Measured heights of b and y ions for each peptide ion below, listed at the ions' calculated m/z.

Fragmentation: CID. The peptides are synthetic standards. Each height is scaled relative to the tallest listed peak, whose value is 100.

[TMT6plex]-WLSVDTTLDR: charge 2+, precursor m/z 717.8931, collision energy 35
416.250	25	b(1)
504.278	2	y(4)
529.334	19	b(2)
605.325	95	y(5)
616.366	15	b(3)
720.352	1	y(6)
819.421	6	y(7)
830.461	100	b(5)
906.453	25	y(8)
931.509	6	b(6)
1019.537	29	y(9)
1032.556	7	b(7)
1145.640	3	b(8)
1260.667	33	b(9)

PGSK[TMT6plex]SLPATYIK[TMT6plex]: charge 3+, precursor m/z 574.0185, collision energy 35
242.114	3	b(3)
300.189	32	b(4)^2
326.715	2	y(3)^2
343.705	5	b(5)^2
376.276	42	y(1)
377.239	34	y(4)^2
400.247	49	b(6)^2
412.758	1	y(5)^2
448.774	5	b(7)^2
461.284	66	y(6)^2
484.292	19	b(8)^2
489.360	53	y(2)
517.826	5	y(7)^2
534.816	13	b(9)^2
561.342	1	y(8)^2
599.371	13	b(4)
616.348	24	b(10)^2
652.423	36	y(3)
672.890	12	b(11)^2
686.403	9	b(5)
739.971	2	y(9)^2
753.471	35	y(4)
783.487	12	y(10)^2
799.488	65	b(6)
811.998	2	y(11)^2
824.508	9	y(5)
921.561	100	y(6)
967.577	2	b(8)

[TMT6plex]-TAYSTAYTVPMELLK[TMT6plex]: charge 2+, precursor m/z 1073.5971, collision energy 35
331.218	2	b(1)
376.276	9	y(1)
402.255	6	b(2)
489.360	8	y(2)
565.318	10	b(3)
602.444	11	y(3)
652.350	9	b(4)
731.486	5	y(4)
753.398	12	b(5)
824.435	23	b(6)
862.527	2	y(5)
908.492	2	y(14)^2
959.580	100	y(6)
987.498	25	b(7)
1058.648	12	y(7)
1088.546	17	b(8)
1159.696	24	y(8)
1187.615	20	b(9)
1322.759	19	y(9)
1393.796	9	y(10)
1415.708	2	b(11)
1494.844	6	y(11)
1544.750	3	b(12)
1581.876	11	y(12)
1657.834	1	b(13)
1744.939	3	y(13)
1770.919	3	b(14)
1815.976	3	y(14)

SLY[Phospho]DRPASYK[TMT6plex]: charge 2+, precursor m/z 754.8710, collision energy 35
376.276	11	y(1)
397.734	1	y(5)^2
444.153	2	b(3)
475.785	57	y(6)^2
533.298	4	y(7)^2
539.339	9	y(2)
559.180	3	b(4)
626.371	14	y(3)
654.813	9	y(8)^2
697.408	12	y(4)
711.355	3	y(9)^2
715.281	100	b(5)
794.461	52	y(5)
883.371	7	b(7)
950.562	2	y(6)
970.403	1	b(8)
1133.466	2	b(9)

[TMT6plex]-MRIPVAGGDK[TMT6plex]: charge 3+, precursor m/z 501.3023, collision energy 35
188.642	3	y(1)^2
246.155	1	y(2)^2
259.160	25	b(2)^2
315.702	4	b(3)^2
338.695	1	y(5)^2
361.211	4	b(1)
364.228	7	b(4)^2
376.276	63	y(1)
413.762	20	b(5)^2
436.756	6	y(7)^2
449.281	14	b(6)^2
477.791	10	b(7)^2
491.303	8	y(2)
493.298	1	y(8)^2
506.302	3	b(8)^2
517.312	6	b(2)
548.324	17	y(3)
563.816	100	b(9)^2
571.348	3	y(9)^2
605.346	49	y(4)
630.396	3	b(3)
676.383	55	y(5)
775.451	4	y(6)
826.517	6	b(5)
872.504	11	y(7)
897.554	3	b(6)
985.588	3	y(8)
1126.624	3	b(9)

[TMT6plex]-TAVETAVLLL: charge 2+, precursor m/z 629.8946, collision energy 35
245.186	40	y(2)
358.270	40	y(3)
402.255	20	b(2)
501.323	40	b(3)
802.451	40	b(6)
901.519	100	b(7)
1014.603	100	b(8)